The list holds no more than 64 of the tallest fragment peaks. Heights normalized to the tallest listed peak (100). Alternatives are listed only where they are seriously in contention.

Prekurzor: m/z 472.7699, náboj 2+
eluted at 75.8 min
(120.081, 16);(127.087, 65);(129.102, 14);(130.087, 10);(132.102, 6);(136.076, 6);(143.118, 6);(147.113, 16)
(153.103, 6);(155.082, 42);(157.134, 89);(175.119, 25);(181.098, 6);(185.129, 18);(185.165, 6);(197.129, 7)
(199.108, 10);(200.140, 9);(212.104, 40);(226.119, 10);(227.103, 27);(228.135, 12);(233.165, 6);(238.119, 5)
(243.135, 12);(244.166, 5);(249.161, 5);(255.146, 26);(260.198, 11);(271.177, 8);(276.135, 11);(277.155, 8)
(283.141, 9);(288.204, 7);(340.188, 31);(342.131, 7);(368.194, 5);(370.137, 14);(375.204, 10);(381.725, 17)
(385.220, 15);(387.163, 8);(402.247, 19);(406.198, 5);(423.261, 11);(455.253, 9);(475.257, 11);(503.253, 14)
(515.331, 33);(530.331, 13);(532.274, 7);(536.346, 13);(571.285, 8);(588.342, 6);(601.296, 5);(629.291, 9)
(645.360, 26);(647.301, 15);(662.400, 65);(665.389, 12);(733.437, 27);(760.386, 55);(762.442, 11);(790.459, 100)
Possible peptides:
1) GPGAFINIR [0.99]
Mods: none | Monoisotopic mass: 943.5240 Da | Error: +1.4 ppm | Bonds covered: 7 of 8 | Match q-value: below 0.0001 | Protein: Peptidase S8/S53 domain-containing protein (HMPREF0397_0100, D5RA65) | Location: 431-439 | Measured neutral mass: 943.525 Da
Peaks accounted for:
(120.081, 16) "imm F";(127.087, 65) "a2";(129.102, 14) "none";(130.087, 10) "none";(132.102, 6) "none";(136.076, 6) "none";(143.118, 6) "none";(147.113, 16) "none"
(153.103, 6) "none";(155.082, 42) "b2";(157.134, 89) "none";(175.119, 25) "y1";(181.098, 6) "none";(185.129, 18) "none";(185.165, 6) "none";(197.129, 7) "none"
(199.108, 10) "none";(200.140, 9) "internal-IN-CO";(212.104, 40) "b3";(226.119, 10) "internal-PGA";(227.103, 27) "none";(228.135, 12) "internal-IN";(233.165, 6) "none";(238.119, 5) "none"
(243.135, 12) "none";(244.166, 5) "none";(249.161, 5) "none";(255.146, 26) "a4";(260.198, 11) "none";(271.177, 8) "y2-NH3";(276.135, 11) "internal-GAF";(277.155, 8) "none"
(283.141, 9) "b4";(288.204, 7) "y2";(340.188, 31) "none";(342.131, 7) "none";(368.194, 5) "none";(370.137, 14) "none";(375.204, 10) "internal-FIN";(381.725, 17) "none"
(385.220, 15) "y3-NH3";(387.163, 8) "none";(402.247, 19) "y3";(406.198, 5) "none";(423.261, 11) "none";(455.253, 9) "none";(475.257, 11) "none";(503.253, 14) "none"
(515.331, 33) "y4";(530.331, 13) "none";(532.274, 7) "none";(536.346, 13) "none";(571.285, 8) "none";(588.342, 6) "none";(601.296, 5) "none";(629.291, 9) "none"
(645.360, 26) "none";(647.301, 15) "none";(662.400, 65) "y5";(665.389, 12) "none";(733.437, 27) "y6";(760.386, 55) "none";(762.442, 11) "none";(790.459, 100) "y7"

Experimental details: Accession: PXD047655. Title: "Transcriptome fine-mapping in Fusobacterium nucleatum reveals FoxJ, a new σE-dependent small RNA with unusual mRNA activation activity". The sample material stems from Fusobacterium nucleatum subsp. nucleatum ATCC 23726. Sample details: strain: ATCC 23726; material: cells; genome: NZ_CP028109.1. The protease here was trypsin. The fragmentation method was HCD, and the measurements were made on Orbitrap Fusion.